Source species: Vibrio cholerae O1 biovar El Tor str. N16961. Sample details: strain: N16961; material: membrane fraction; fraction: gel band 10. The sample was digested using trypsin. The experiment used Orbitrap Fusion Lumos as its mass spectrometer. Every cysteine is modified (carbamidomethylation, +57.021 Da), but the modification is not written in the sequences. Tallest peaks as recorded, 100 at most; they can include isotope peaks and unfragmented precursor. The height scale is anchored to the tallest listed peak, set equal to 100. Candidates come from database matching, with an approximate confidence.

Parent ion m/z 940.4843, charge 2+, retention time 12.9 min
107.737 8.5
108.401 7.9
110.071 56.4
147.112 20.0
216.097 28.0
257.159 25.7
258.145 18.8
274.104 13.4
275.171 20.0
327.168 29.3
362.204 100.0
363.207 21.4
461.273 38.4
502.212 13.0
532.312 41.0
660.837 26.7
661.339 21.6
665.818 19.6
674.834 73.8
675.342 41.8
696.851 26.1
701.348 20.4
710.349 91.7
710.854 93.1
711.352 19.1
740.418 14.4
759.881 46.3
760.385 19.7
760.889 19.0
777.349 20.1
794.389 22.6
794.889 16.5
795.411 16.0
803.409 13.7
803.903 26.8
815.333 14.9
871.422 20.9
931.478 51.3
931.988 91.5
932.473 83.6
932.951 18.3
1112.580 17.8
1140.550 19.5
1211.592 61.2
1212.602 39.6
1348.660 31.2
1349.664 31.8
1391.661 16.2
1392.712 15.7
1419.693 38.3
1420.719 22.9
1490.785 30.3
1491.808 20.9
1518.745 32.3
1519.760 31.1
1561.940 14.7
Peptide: ESGVEVNRPTAAHAVSQK
Match probability: 0.98
Modifications: none
Elemental formula: C78H130N26O28
Calculated mass: 1878.9548 Da
Backbone bonds with an ion: 10 of 17
Protein: Biopolymer transport protein exbD2 (exbD2, Q9ZHV9)
Organism: Vibrio cholerae
Measured neutral mass: 1878.954 Da
Ion assignments:
147.112,y1
275.171,y2
362.204,y3
461.273,y4
532.312,y5
740.418,y7
274.104,b3
502.212,b5
871.422,b8
1140.550,b11
1211.592,b12
1348.660,b13
674.834,b13++
1419.693,b14
710.349,b14++
1518.745,b15
759.881,b15++
803.409,b16++
257.159,y2-H2O
258.145,y2-NH3
1490.785,y14-NH3
795.411,y15-NH3++
665.818,b13-H2O++
701.348,b14-H2O++
794.389,b16-H2O++
931.478,p-H2O++
931.988,p-NH3++
216.097,internal SQ
110.071,H immonium
363.207,y3 13C
675.342,b13++ 13C
710.854,b14++ 13C
711.352,b14++ 13C2
760.385,b15++ 13C
760.889,b15++ 13C2
794.889,b16-H2O++ 13C
1212.602,b12 13C
1349.664,b13 13C
1519.760,b15 13C